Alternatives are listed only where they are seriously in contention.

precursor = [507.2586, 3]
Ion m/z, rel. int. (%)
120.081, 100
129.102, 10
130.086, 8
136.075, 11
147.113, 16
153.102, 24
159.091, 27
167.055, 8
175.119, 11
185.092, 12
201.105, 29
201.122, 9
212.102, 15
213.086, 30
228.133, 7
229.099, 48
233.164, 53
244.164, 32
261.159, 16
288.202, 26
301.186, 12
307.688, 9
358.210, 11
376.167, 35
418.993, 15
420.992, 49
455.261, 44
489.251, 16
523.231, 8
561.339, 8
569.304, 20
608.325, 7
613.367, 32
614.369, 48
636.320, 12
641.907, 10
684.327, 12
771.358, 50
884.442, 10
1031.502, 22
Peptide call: FLPMFLSDNPNPK (prob. 99%)
PTMs: none | Formula: C71H106N16O19S | Monoisotopic mass: 1518.7541 Da | Precursor error: -0.1 ppm | Explained intensity: 63% | Bonds covered: 10 of 12 | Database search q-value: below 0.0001 | Measured neutral mass: 1518.754 Da
Ions assigned: 147.113: y1; 244.164: y2; 455.261: y4; 228.133: y4^2; 569.304: y5; 684.327: y6; 771.358: y7; 884.442: y8; 1031.502: y9; 261.159: b2; 358.210: b3; 489.251: b4; 636.320: b5; 129.102: y1-H2O; 130.086: y1-NH3; 233.164: a2; 608.325: a5; 201.105: int. PM-CO; 201.122: int. LS; 212.102: int. NP; 229.099: int. PM; 376.167: int. PMF; 120.081: immonium F

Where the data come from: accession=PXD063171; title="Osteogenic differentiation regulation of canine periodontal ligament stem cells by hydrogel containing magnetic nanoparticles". Species: Canis lupus lupus. Protease: trypsin. Source instrument: Q Exactive.